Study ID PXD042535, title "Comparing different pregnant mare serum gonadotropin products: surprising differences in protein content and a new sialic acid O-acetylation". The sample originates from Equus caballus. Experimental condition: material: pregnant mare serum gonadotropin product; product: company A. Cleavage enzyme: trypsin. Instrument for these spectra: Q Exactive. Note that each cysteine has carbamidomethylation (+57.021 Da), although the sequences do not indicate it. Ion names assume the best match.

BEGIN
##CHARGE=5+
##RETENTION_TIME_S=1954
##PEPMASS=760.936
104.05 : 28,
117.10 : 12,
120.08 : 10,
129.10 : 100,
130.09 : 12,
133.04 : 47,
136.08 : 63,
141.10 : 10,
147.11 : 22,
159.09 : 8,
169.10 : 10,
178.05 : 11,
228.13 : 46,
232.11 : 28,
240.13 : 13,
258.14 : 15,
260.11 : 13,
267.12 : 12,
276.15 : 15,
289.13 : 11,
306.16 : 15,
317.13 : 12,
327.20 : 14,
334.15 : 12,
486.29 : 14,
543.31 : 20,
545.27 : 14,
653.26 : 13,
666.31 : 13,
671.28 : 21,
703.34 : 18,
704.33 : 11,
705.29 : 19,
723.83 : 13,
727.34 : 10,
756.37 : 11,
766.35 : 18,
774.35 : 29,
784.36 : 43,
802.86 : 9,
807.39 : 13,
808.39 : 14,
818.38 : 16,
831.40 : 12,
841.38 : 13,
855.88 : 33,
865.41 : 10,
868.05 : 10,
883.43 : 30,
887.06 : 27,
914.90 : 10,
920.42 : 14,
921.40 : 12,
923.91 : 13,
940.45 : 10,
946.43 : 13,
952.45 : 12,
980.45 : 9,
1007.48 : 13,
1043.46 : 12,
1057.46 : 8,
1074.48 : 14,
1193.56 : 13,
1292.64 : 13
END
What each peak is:
y1 +K 147.11
y2 +E 276.15
y4 +PL 486.29
y5 +G 543.31
y6 +C 703.34
y7 +Q 831.40
y8 +D 946.43
y9 +Q 1074.48
y11^2+ +EK 666.31
y12^2+ +D 723.83
y13^2+ +T 774.35
y14^2+ +Y 855.88
y15^2+ +M 921.40
y21^3+ 887.06
b6 727.34
b15^2+ 923.91
b16^2+ +I 980.45
y1-H2O 129.10
y1-NH3 130.09
y2-H2O 258.14
y9-NH3 1057.46
b7-H2O 808.39
b15-H2O^2+ 914.90
CVG internal 317.13
Imm-M 104.05
Imm-F 120.08
Imm-C(cam) 133.04
Imm-Y 136.08
Sequences that fit:
  EFHEAIVCVGMDK[Glutaryl]SEIMYTDEKQDQCGPLEK | possible, 55%
Observed mass: 3799.644 Da